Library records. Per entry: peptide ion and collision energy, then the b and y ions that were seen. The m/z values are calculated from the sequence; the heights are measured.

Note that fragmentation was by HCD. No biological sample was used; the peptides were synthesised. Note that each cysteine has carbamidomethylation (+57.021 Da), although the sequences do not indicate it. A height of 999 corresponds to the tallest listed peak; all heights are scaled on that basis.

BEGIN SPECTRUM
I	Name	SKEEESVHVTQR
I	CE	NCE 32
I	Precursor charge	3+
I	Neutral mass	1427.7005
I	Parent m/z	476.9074
m/z	интенсивность	отнесение
175.119	130	y1
216.134	320	b2
303.178	70	y2
320.680	689	y5++
345.177	100	b3
370.214	80	y6++
404.225	699	y3
413.730	170	y7++
463.714	130	b8++
474.219	30	b4
478.251	210	y8++
503.294	909	y4
542.773	360	y9++
603.262	50	b5
607.294	999	y10++
640.353	859	y5
671.341	40	y11++
690.294	50	b6
739.421	140	y6
789.362	120	b7
826.453	210	y7
926.421	20	b8
955.496	130	y8
1084.538	10	y9
END SPECTRUM

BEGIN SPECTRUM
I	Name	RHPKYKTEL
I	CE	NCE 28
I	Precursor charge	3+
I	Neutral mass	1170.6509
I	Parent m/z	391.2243
m/z	интенсивность	отнесение
132.102	200	y1
147.587	110	b2++
260.161	110	b4++
294.167	949	b2
341.693	50	b5++
391.220	999	b3
405.740	160	b6++
439.753	400	y7++
456.264	70	b7++
490.287	100	y4
519.315	60	b4
520.785	220	b8++
653.350	240	y5
682.378	80	b5
781.445	130	y6
810.473	40	b6
END SPECTRUM

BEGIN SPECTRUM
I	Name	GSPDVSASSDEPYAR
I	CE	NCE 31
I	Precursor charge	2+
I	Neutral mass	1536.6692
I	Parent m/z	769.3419
m/z	интенсивность	отнесение
175.119	50	y1
246.156	20	y2
357.140	90	b4
456.209	110	b5
506.272	250	y4
543.241	20	b6
614.278	20	b7
635.315	230	y5
697.315	350	y13++
750.342	80	y6
837.374	210	y7
924.406	480	y8
995.443	390	y9
1082.475	999	y10
1181.543	160	y11
1296.570	100	y12
1393.623	20	y13
END SPECTRUM

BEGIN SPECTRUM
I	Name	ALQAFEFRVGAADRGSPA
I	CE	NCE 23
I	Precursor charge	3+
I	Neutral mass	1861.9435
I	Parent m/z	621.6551
m/z	интенсивность	отнесение
185.128	260	b2
187.108	80	y2
313.187	270	b3
384.224	130	b4
401.196	10	y9++
482.256	50	b8++
487.262	10	y5
528.781	60	y11++
531.293	40	b5
531.790	20	b9++
595.819	20	b11++
602.315	200	y12++
660.335	20	b6
666.836	250	y13++
673.326	40	y7
740.371	629	y14++
744.363	20	y8
775.889	999	y15++
801.385	50	y9
838.929	90	b16++
839.918	719	y16++
900.453	20	y10
END SPECTRUM

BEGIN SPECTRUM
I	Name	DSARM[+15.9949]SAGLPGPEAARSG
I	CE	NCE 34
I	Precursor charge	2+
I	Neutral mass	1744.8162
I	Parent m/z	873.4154
m/z	интенсивность	отнесение
430.204	20	b4
461.247	30	y5
815.902	40	y17++
841.416	999	y9
905.415	20	b9
1011.522	20	y11
1082.559	20	y12
1169.591	20	y13
END SPECTRUM